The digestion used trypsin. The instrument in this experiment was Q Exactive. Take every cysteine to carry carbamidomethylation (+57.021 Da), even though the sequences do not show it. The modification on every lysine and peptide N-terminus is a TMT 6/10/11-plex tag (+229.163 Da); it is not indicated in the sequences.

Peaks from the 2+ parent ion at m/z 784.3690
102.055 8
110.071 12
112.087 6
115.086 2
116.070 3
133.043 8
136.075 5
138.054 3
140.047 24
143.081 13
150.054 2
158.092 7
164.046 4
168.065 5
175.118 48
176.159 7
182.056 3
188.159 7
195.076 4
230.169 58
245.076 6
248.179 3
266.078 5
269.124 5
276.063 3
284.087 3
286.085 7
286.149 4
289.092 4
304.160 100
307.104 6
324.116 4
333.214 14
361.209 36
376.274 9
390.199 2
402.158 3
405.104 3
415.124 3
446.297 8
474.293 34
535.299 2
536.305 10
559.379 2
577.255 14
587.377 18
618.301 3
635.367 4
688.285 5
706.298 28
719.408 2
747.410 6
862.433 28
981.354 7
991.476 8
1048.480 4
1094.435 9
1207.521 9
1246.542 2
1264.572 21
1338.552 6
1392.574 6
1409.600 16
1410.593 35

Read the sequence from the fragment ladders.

The precursor at m/z 784.3690 with charge 2+ has a neutral mass of 1566.723 Da.

The y ions, taken from the C-terminus, build up from water plus a proton (19.018):
y1 175.118: +156.100 = R
y2 304.160: +129.042 = E
y ion 577.255: +273.095 = maybe C(+57.02) + L/I, or S + W; order not shown
y ion 706.298: +129.043 = E
y ion 981.354: +275.056 = maybe C(+57.02) + D; order not shown
y ion 1094.435: +113.081 = L/I
y ion 1207.521: +113.086 = L/I
The gap from the last y ion to the whole peptide (MH+) is 360.21, which corresponds to M with the terminal +229.16

Reading the b ions from the N-terminus, with a proton (1.007) as the start:
b1 361.209: +360.202 = M with the terminal +229.16
b2 474.293: +113.084 = L/I
b3 587.377: +113.084 = L/I
b4 747.410: +160.033 = C(+57.02)
b5 862.433: +115.023 = D
b6 991.476: +129.043 = E
b ion 1264.572: +273.096 = maybe C(+57.02) + L/I, or S + W; order not shown
Last b ion to MH+ minus water: 285.15 = maybe E + R, or V + W; order not shown

These singly charged ions give only part of the sequence: MLLCDE{273.096}ER. L is written for L/I.

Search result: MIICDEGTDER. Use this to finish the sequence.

GTD weighs 273.096, for the gap of 273.096.
The peptide's calculated mass is 1566.722 Da.

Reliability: firm
Ion assignments:
ion	m/z
imm(E)	102.06
imm(R-NH3)	112.09
imm(C(cam))	133.04
y1-NH3	158.09
y1	175.12
whole tag	230.17
internal DE	245.08
internal CD	276.06
y2-H2O	286.15
y2	304.16
a1	333.21
b1	361.21
y3-NH3	402.16
internal CDE	405.10
a2	446.30
b2	474.29
a3	559.38
y5	577.26
b3	587.38
y6-H2O	688.29
y6	706.30
a4	719.41
b4	747.41
b5	862.43
y8	981.35
b6	991.48
y9	1094.44
y10	1207.52
b9	1264.57